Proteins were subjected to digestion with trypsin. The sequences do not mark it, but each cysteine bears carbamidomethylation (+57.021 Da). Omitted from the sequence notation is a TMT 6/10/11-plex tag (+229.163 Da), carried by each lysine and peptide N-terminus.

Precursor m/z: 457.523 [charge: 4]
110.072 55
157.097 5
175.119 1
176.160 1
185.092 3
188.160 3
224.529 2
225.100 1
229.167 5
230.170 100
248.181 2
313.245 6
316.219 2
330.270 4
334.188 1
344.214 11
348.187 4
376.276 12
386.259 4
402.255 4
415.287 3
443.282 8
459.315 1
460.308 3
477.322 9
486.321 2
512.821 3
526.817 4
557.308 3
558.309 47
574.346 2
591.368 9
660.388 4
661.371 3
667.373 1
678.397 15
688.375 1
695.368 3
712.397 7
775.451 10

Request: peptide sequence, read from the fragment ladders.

A precursor at m/z 457.523 with charge 4+ means a neutral mass of 1826.063 Da.

y ladder as read from the C-terminus, with water plus a proton (19.018) as the base:
y1 376.276: +357.258 = K(+229.16)
y2 477.322: +101.046 = T
y3 591.368: +114.046 = N
y4 678.397: +87.029 = S
y5 775.451: +97.054 = P
From the end of the y ladder to the whole peptide (MH+): 1051.62 = an unassigned stretch

b series, N-terminal end first, starting from the mass of a proton (1.007):
b1 344.214: +343.207 = N with the terminal +229.16
b2 443.282: +99.068 = V
b3 558.309: +115.027 = D
b4 695.368: +137.059 = H

Across the two ladders, b 695.368 to the complement of y 775.451: 357.26 = K(+229.16)

The sequence assigned to this spectrum is NVDHKPSNTK, and its computed mass is 1826.062 Da.

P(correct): 0.99
Peak assignments: 110.072 imm H, 157.097 internal-PS-CO, 185.092 internal-PS, 230.170 whole tag, 316.219 a1, 344.214 b1, 348.187 b4++, 376.276 y1, 415.287 a2, 443.282 b2, 459.315 y2-H2O, 477.322 y2, 526.817 b5++, 558.309 b3, 574.346 y3-NH3, 591.368 y3, 660.388 y4-H2O, 661.371 y4-NH3, 667.373 b8-NH3++, 678.397 y4, 695.368 b4, 775.451 y5